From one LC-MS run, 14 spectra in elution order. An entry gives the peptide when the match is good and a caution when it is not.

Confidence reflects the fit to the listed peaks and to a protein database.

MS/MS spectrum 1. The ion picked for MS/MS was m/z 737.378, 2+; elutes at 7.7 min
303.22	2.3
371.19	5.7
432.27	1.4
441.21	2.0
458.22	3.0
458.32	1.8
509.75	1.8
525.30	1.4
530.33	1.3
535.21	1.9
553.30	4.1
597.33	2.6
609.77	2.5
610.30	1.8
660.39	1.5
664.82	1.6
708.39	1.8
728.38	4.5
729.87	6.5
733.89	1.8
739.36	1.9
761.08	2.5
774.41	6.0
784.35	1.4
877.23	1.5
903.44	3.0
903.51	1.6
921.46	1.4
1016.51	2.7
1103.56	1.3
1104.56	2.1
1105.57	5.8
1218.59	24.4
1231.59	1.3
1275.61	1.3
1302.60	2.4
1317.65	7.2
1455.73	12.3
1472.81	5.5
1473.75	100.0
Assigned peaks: 774.41 = y6, 903.44 = y7, 1103.56 = y9, 1218.59 = y10, 1317.65 = y11, 371.19 = b3, 458.22 = b4, 553.30 = b5-H2O, 728.38 = p-H2O^2, 1473.75 = p
Best match: [Carbamidomethyl]-VVDSIEDEVQKR (prob. 85%)

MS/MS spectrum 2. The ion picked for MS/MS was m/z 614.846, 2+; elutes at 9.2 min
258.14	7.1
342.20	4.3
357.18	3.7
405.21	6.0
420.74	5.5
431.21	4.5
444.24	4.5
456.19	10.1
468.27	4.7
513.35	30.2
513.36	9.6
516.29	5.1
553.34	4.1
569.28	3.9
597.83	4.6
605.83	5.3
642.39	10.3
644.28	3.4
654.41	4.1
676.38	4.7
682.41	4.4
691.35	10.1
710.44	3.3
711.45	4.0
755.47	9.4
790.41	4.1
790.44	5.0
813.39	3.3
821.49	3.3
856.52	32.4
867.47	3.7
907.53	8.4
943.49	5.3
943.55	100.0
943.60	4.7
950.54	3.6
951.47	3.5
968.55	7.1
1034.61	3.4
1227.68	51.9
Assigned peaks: 513.35 = y4, 642.39 = y5, 755.47 = y6, 856.52 = y7, 943.55 = y8, 813.39 = b7, 258.14 = a2, 431.21 = int(STLE)
Best match: [Carbamidomethyl]-DISTLEPLKR (prob. 50%); D[Carbamidomethyl]ISTLEPLKR (prob. 15%)
These differ only in where the modification sits.

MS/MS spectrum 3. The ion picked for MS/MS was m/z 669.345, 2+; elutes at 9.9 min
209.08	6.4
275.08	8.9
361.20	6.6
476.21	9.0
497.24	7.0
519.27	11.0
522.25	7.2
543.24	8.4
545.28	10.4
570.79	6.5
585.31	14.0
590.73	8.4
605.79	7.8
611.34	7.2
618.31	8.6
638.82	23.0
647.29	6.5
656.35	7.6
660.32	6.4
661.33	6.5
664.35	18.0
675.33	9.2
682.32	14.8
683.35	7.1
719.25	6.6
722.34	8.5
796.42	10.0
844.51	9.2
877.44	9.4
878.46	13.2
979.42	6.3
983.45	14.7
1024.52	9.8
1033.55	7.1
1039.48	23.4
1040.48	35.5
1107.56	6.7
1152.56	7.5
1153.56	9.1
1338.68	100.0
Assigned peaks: 361.20 = y2, 519.27 = y4, 682.32 = y5, 1039.48 = y8, 1152.56 = y9, 656.35 = b5, 1153.56 = y9 isotope
Best match: [Carbamidomethyl]-KLDELYGTWR (prob. 30%); K[Carbamidomethyl]LDELYGTWR (prob. 10%)
These differ only in where the modification sits.

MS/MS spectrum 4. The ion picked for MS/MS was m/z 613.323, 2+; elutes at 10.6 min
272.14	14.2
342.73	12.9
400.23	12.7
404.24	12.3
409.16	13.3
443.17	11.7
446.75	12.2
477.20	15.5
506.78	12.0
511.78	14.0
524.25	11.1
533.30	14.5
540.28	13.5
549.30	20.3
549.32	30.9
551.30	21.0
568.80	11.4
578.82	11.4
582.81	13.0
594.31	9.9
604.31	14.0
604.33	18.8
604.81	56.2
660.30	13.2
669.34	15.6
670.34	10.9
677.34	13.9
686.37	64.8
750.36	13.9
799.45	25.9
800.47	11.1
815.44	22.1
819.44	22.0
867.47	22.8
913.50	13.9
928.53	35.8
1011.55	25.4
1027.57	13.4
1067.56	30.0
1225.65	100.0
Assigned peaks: 549.32 = y5, 686.37 = y6, 799.45 = y7, 400.23 = y7^2, 913.50 = y8, 1067.56 = y10, 540.28 = b5, 677.34 = b6, 669.34 = y6-NH3, 660.30 = b6-NH3, 604.33 = p-H2O^2, 604.81 = p-NH3^2, 1225.65 = p
Best match: [Carbamidomethyl]-TGPNLHGLFGR (prob. 65%)

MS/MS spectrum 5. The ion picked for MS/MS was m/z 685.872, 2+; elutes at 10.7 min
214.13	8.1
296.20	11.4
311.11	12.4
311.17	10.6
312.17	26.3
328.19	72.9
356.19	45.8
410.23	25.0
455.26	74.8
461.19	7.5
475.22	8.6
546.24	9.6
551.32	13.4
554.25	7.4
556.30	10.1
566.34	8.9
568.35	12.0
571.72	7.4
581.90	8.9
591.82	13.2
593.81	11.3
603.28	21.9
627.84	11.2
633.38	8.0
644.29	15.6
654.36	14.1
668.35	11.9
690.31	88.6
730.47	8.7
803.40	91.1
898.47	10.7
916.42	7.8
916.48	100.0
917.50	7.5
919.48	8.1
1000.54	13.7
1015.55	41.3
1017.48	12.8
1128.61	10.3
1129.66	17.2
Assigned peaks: 475.22 = y4, 603.28 = y6, 690.31 = y7, 803.40 = y8, 916.48 = y9, 1015.55 = y10, 356.19 = b3, 455.26 = b4, 568.35 = b5, 898.47 = y9-H2O, 556.30 = y11-NH3^2, 551.32 = b5-NH3
Best match: [Carbamidomethyl]-ANLVLLSGANEGR (prob. 70%)

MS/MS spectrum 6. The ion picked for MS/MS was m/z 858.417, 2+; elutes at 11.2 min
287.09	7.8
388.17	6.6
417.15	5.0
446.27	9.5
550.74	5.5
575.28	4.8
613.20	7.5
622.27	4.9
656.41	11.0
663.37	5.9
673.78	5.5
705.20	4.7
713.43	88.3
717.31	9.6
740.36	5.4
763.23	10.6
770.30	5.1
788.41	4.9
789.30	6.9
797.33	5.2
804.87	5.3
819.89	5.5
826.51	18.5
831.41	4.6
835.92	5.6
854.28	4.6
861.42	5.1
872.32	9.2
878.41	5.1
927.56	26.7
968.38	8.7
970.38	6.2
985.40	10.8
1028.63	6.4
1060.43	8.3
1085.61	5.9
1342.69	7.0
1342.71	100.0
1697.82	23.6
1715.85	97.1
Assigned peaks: 446.27 = y4, 656.41 = y6, 713.43 = y7, 826.51 = y8, 927.56 = y9, 1342.71 = y13, 1060.43 = b10, 613.20 = b5-H2O, 872.32 = b8-H2O, 985.40 = b9-H2O
Best match: [Carbamidomethyl]-NDSPC[Carbamidomethyl]GTTIGPILASR (prob. 30%); ND[Carbamidomethyl]SPC[Carbamidomethyl]GTTIGPILASR (prob. 5%)
These differ only in where the modification sits.

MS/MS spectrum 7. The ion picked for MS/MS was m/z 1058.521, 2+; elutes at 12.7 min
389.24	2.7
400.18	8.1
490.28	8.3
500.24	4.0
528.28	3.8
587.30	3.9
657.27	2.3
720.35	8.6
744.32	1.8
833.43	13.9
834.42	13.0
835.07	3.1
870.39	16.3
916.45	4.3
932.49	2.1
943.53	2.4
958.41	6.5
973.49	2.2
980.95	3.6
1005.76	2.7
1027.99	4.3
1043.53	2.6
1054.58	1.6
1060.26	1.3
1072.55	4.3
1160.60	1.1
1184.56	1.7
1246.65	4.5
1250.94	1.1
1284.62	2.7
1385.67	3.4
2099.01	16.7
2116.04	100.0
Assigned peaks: 389.24 = y3, 490.28 = y4, 720.35 = y6, 833.43 = y7, 932.49 = y8, 1246.65 = y11, 400.18 = b3, 657.27 = b5, 870.39 = b7, 1184.56 = b10, 587.30 = y5-H2O, 2116.04 = p
Best match: [Carbamidomethyl]-VENQENVSNLVIDDTELK (prob. 40%)

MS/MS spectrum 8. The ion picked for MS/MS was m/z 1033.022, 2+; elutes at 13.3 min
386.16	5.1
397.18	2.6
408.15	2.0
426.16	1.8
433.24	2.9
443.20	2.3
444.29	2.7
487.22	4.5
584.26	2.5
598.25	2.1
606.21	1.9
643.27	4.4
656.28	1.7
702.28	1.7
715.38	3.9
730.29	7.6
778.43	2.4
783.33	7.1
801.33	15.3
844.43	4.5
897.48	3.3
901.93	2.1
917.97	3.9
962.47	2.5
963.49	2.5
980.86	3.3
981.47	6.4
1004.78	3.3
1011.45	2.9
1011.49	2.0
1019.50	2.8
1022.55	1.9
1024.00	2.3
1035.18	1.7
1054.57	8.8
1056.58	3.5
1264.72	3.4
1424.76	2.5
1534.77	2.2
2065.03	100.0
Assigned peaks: 715.38 = y7, 844.43 = y8, 1054.57 = y10, 1264.72 = y12, 897.48 = y18^2, 386.16 = b4, 643.27 = b7, 730.29 = b8, 801.33 = b9, 1011.49 = b11, 1534.77 = y15-NH3, 426.16 = b5-NH3, 783.33 = b9-H2O, 1024.00 = p-H2O^2, 2065.03 = p
Best match: AAENGAQ[Deamidated]SAPLPLEGVDISPK (prob. 45%); AAEN[Deamidated]GAQSAPLPLEGVDISPK (prob. 40%)
These differ only in where the modification sits.

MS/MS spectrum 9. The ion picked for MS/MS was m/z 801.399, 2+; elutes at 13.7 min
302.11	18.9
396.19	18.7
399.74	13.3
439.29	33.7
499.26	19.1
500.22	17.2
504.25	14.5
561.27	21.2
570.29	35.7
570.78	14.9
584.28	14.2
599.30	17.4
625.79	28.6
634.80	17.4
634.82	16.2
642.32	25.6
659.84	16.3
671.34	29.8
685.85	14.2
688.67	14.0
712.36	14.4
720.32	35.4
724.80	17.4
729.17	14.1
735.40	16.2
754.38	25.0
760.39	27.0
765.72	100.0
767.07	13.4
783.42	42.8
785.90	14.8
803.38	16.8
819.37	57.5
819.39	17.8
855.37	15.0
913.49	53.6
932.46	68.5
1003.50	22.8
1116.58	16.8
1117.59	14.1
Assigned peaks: 720.32 = y6, 819.39 = y7, 932.46 = y8, 1003.50 = y9, 1116.58 = y10, 599.30 = b6, 783.42 = b8
Best match: GLADELALVD[Carbamidomethyl]ADTNK (prob. 20%); GLADELALVDAD[Carbamidomethyl]TNK (prob. 20%)
These differ only in where the modification sits.

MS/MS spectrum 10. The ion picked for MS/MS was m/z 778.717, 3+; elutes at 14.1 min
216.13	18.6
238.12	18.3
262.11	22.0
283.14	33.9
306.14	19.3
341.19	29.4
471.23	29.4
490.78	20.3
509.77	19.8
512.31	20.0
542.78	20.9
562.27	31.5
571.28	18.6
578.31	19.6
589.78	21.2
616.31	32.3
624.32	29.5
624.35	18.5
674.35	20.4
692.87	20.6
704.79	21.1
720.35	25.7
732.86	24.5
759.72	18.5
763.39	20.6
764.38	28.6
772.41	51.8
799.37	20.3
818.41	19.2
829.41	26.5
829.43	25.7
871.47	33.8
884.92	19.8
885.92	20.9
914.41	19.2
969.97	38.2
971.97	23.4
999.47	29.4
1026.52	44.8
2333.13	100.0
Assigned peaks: no ion series assigned
Best match: no confident match

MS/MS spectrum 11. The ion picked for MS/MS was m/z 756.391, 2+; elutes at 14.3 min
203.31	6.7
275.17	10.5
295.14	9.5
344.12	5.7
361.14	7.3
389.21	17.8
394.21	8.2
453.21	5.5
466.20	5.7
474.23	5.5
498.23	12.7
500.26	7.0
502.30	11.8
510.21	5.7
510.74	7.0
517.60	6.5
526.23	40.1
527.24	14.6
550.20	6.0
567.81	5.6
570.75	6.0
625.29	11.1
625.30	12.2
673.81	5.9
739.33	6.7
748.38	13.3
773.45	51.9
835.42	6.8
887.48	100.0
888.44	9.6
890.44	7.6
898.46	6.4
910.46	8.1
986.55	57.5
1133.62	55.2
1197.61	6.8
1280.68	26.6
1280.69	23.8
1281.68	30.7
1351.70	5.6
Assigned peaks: 275.17 = y2, 389.21 = y4, 502.30 = y5, 773.45 = y8, 887.48 = y9, 986.55 = y10, 1133.62 = y11, 1280.69 = y12, 526.23 = b4, 625.30 = b5, 739.33 = b6, 361.14 = b3-H2O, 498.23 = a4, 295.14 = int(FF)
Best match: [Carbamidomethyl]-SSFFVNGLTLGGQK (prob. 70%)

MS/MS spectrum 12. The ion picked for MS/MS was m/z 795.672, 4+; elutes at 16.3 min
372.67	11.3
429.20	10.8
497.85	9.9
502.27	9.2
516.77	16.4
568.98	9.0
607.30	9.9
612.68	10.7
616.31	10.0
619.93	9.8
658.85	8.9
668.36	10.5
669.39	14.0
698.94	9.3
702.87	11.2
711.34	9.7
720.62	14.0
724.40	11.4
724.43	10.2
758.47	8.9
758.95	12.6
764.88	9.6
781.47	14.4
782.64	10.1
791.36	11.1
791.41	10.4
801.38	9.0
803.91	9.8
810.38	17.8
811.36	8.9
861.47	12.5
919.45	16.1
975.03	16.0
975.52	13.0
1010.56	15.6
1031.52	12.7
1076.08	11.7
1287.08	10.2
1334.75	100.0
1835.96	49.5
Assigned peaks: 1334.75 = y11, 724.43 = y12^2, 1835.96 = y15, 975.03 = y16^2, 1010.56 = y17^2, 1031.52 = b11, 616.31 = b13^2, 810.38 = b16^2, 668.36 = y5-NH3, 607.30 = b13-H2O^2, 801.38 = b16-H2O^2, 791.41 = p-NH3^4, 429.20 = int(EALD)
Best match: KDGSASGTTLLEALDC[Carbamidomethyl]ILPPTRPTD[Carbamidomethyl]KPLR (prob. 25%); KDGSASGTTLLEALDC[Carbamidomethyl]ILPPTRPTDK[Carbamidomethyl]PLR (prob. 10%)
These differ only in where the modification sits.

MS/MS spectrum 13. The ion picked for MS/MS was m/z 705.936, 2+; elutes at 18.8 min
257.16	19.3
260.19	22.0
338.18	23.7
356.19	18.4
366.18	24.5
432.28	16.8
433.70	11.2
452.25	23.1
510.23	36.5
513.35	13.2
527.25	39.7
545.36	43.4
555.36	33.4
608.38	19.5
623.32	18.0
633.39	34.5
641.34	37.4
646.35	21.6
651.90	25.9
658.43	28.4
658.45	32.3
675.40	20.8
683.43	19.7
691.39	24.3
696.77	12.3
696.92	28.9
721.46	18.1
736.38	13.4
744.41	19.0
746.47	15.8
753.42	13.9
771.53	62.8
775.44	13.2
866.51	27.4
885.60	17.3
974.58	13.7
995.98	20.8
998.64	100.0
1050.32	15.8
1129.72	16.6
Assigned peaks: 260.19 = y2, 432.28 = y4, 545.36 = y5, 658.45 = y6, 771.53 = y7, 998.64 = y9, 527.25 = b4, 753.42 = b6, 866.51 = b7, 510.23 = b4-NH3, 623.32 = b5-NH3, 736.38 = b6-NH3, 257.16 = a2, 696.92 = p-H2O^2
Best match: [Carbamidomethyl]-NLQNLLILTAIK (prob. 70%)

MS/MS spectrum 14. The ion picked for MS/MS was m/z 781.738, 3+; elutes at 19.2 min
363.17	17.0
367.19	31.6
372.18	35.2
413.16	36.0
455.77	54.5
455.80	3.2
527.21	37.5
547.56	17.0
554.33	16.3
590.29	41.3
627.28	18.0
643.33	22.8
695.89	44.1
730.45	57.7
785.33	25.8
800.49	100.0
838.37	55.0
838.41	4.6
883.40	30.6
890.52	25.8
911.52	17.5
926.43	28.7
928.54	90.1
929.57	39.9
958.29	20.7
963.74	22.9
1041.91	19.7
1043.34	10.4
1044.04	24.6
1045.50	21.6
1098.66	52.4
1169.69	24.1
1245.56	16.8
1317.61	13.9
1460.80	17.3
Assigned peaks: 800.49 = y8, 928.54 = y9, 1098.66 = y11, 1169.69 = y12, 1460.80 = y15, 372.18 = b3, 883.40 = b8, 1245.56 = b12, 911.52 = y9-NH3, 455.77 = y9-H2O^2, 413.16 = int(PDEA)
Best match: [Carbamidomethyl]-SINPDEAVAYGAAVQAAILIGDK (prob. 35%)

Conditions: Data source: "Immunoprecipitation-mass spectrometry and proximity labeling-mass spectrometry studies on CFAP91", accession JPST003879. Species of origin: Mus musculus. Conditions of this sample: method: nanoLC-MS/MS, timsTOF Pro. Proteolysis: trypsin.